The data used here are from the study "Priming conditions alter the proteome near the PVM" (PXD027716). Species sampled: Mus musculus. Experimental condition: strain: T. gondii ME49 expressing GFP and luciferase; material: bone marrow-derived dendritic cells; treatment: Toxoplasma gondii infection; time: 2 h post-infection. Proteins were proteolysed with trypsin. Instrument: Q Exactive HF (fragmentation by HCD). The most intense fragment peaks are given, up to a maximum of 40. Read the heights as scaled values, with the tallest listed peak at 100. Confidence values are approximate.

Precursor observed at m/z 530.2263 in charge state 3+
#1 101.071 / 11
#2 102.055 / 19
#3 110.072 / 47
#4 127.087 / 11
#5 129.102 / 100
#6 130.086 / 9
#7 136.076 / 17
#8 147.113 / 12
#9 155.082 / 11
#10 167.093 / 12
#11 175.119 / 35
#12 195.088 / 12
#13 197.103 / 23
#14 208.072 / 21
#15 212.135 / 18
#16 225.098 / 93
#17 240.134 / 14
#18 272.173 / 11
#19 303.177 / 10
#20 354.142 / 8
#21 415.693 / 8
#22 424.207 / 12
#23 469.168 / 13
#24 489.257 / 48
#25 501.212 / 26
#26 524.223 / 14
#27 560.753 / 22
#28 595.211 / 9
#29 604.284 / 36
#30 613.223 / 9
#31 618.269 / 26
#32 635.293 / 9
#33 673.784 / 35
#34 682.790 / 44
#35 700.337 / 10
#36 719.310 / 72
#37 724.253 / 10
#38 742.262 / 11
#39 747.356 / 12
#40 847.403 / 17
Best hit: SHEDGSEKDDWQR
Probability: 99%
Molecular formula: C64H93N21O27 | Share of listed intensity explained: 70% | Cleavages seen: 11 of 12 | Species: Mus musculus | Neutral mass: 1587.657 Da | Residues the ladder does not order: G5-S6
Peak assignments: imm(Q) 101.07 | imm(E) 102.06 | imm(H) 110.07 | y1 175.12 | a2 197.10 | b2 225.10 | y2 303.18 | b3 354.14 | y6-NH3++ 415.69 | y6++ 424.21 | b4 469.17 | y3 489.26 | y12+++ 501.21 | prec-H2O+++ 524.22 | y9++ 560.75 | b6-H2O 595.21 | y4 604.28 | b6 613.22 | y10++ 618.27 | y11-H2O++ 673.78 | y11++ 682.79 | y5 719.31 | b7-H2O 724.25 | b7 742.26 | y6 847.40